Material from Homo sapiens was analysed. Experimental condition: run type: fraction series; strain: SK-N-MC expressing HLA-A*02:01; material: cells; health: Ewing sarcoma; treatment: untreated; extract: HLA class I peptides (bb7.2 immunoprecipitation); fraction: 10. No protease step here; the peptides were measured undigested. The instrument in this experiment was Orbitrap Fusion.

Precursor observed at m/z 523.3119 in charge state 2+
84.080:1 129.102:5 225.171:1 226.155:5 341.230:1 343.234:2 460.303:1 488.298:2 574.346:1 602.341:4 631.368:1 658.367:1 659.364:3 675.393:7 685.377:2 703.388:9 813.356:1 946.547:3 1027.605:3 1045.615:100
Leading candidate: RLAFNTPKV (confidence 0.90)
Mods: none | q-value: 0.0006 | Protein's organism: Homo sapiens | Measured neutral mass: 1044.609 Da | Residues whose order the peaks leave open: R1-A3, P7-V9
What each peak is: imm(K-NH3) at 84.08, b3 at 341.23, y3 at 343.23, a4 at 460.30, b4 at 488.30, a5 at 574.35, b5 at 602.34, a6 at 675.39, b6-H2O at 685.38, b6 at 703.39, precursor at 1045.62